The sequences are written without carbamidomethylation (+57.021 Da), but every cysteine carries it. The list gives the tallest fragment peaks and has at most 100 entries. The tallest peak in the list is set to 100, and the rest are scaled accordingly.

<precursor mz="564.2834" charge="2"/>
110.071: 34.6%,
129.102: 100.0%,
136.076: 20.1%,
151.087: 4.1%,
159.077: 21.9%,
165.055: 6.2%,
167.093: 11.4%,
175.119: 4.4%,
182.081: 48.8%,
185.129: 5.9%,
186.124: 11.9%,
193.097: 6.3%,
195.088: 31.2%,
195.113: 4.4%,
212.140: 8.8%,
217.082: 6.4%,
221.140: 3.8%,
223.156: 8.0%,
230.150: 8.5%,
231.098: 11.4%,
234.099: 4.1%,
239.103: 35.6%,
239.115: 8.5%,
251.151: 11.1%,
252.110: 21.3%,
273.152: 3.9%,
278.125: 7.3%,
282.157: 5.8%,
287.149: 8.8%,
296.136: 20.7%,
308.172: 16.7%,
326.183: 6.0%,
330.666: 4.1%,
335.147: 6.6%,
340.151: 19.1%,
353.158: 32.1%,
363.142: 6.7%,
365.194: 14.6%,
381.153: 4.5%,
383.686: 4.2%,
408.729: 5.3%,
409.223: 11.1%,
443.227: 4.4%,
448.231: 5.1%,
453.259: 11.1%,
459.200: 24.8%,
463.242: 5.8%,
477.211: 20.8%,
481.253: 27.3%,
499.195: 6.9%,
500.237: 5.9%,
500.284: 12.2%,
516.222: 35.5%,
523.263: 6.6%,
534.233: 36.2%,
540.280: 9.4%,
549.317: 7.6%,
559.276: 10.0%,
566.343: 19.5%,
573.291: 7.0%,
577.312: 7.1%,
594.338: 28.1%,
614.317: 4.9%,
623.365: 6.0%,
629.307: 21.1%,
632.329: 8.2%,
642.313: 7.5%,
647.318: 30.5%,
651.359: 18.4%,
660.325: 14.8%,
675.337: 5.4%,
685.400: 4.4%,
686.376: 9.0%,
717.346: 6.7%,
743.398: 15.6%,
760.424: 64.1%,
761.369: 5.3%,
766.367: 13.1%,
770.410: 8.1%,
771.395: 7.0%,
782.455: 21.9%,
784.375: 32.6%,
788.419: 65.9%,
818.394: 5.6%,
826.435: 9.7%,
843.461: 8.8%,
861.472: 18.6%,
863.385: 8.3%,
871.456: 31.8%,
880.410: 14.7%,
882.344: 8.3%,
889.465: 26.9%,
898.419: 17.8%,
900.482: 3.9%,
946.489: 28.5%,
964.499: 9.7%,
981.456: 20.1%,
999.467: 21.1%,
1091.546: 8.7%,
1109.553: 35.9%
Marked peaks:
  182.08 y1 +Y
  239.10 y2 +G
  340.15 y3 +T
  477.21 y4 +H
  534.23 y5 +G
  647.32 y6 +I
  784.38 y7 +H
  898.42 y8 +N
  999.47 y9 +T
  500.24 y9 2+
  230.15 b2 +KT
  481.25 b4 +NH
  594.34 b5 +I
  651.36 b6 +G
  326.18 b6 2+
  788.42 b7 +H
  889.47 b8 +T
  946.49 b9 +G
  459.20 y4-H2O
  516.22 y5-H2O
  629.31 y6-H2O
  766.37 y7-H2O
  383.69 y7-H2O 2+
  880.41 y8-H2O
  981.46 y9-H2O
  212.14 b2-H2O
  463.24 b4-H2O
  577.31 b5-NH3
  770.41 b7-H2O
  771.40 b7-NH3
  871.46 b8-H2O
  453.26 a4
  566.34 a5
  623.37 a6
  760.42 a7
  861.47 a8
  159.08 internal-TG
  167.09 internal-GH-CO
  195.09 internal-GH
  223.16 internal-HI-CO
  239.12 internal-HT
  251.15 internal-HI
  252.11 internal-NH
  278.13 internal-GHT-H2O
  296.14 internal-GHT
  308.17 internal-HIG
  335.15 internal-TNH-H2O
  353.16 internal-TNH
  365.19 internal-NHI
  409.22 internal-IGHT
  110.07 Imm-H
  136.08 Imm-Y
Candidate sequences: {"KTNHIGHTGY": 0.99}
Modified residues: none; Formula: C49H74N16O15; Precursor mass error: +0.3 ppm; Bond coverage: 9 of 9; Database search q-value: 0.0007; From protein: Small ribosomal subunit protein RACK1 (rack-1, Q21215); Species: Caenorhabditis elegans; Neutral mass: 1126.552 Da

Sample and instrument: The sample comes from Caenorhabditis elegans. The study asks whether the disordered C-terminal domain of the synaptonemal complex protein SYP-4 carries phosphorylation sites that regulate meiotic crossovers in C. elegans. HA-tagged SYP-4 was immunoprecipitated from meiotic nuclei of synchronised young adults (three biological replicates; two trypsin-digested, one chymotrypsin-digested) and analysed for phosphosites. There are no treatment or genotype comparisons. Sample conditions: strain: syp-4::ha(ie29); gfp::cosa-1(meIs8); genotype: HA-tagged SYP-4, GFP-tagged COSA-1; material: meiotic nuclei from germline; time: young adult (48 hours after L1); medium: peptone-enriched nematode growth medium with E. coli OP50; treatment: bait: anti-HA antibody (SYP-4::HA); extract: anti-HA immunoprecipitation, in-gel digestion. The peptides result from digestion with chymotrypsin.